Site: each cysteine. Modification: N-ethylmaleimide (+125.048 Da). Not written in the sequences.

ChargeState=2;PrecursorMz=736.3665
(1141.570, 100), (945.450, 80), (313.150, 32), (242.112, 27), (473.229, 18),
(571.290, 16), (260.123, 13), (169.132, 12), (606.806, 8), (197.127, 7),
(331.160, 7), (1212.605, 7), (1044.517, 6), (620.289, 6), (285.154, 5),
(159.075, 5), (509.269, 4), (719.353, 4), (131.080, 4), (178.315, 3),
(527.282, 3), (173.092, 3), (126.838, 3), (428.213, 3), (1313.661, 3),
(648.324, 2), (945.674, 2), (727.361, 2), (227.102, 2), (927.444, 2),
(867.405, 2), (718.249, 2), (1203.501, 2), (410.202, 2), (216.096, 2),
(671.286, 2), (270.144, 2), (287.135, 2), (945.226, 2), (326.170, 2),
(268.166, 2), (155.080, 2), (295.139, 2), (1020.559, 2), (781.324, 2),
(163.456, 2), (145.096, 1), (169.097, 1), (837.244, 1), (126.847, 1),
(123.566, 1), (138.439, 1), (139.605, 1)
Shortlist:
* SATAPVPEVSEEQK, near certain, 99%
PTMs: none | Formula: C62H102N16O25 | Monoisotopic mass: 1470.7202 Da | Mass error: -1.2 ppm | Share of listed intensity explained: 91% | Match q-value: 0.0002 | Observed mass: 1470.718 Da
Interpreted peaks:
(1141.570, 100) = y10, (945.450, 80) = y8, (313.150, 32) = b4-H2O, (242.112, 27) = b3-H2O, (473.229, 18) = y8(2+),
(571.290, 16) = y10(2+), (260.123, 13) = b3, (169.132, 12) = internal-PV-CO, (606.806, 8) = y11(2+), (197.127, 7) = internal-PV,
(331.160, 7) = b4, (1212.605, 7) = y11, (1044.517, 6) = y9, (620.289, 6) = y5, (285.154, 5) = n/a,
(159.075, 5) = b2, (509.269, 4) = b6-H2O, (719.353, 4) = y6, (131.080, 4) = a2, (178.315, 3) = n/a,
(527.282, 3) = b6, (173.092, 3) = internal-AT, (126.838, 3) = n/a, (428.213, 3) = b5, (1313.661, 3) = y12,
(648.324, 2) = y12-H2O(2+), (945.674, 2) = n/a, (727.361, 2) = prec-H2O(2+), (227.102, 2) = internal-PE, (927.444, 2) = y8-H2O,
(867.405, 2) = n/a, (718.249, 2) = n/a, (1203.501, 2) = n/a, (410.202, 2) = b5-H2O, (216.096, 2) = n/a,
(671.286, 2) = internal-PEVSEE, (270.144, 2) = internal-TAP, (287.135, 2) = n/a, (945.226, 2) = n/a, (326.170, 2) = internal-VPE,
(268.166, 2) = internal-APV, (155.080, 2) = internal-AT-H2O, (295.139, 2) = n/a, (1020.559, 2) = n/a, (781.324, 2) = n/a,
(163.456, 2) = n/a, (145.096, 1) = internal-AT-CO, (169.097, 1) = internal-AP, (837.244, 1) = n/a, (126.847, 1) = n/a,
(123.566, 1) = n/a, (138.439, 1) = n/a, (139.605, 1) = n/a

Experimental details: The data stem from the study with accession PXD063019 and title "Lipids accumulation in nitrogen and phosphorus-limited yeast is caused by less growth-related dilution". Organisms in this study: Yarrowia lipolytica and Rhodotorula toruloides. Sample details: strain: IFO0880; material: cells; method: label-free data-dependent acquisition, Orbitrap Fusion Lumos. The protease here was trypsin. Fragmented by HCD.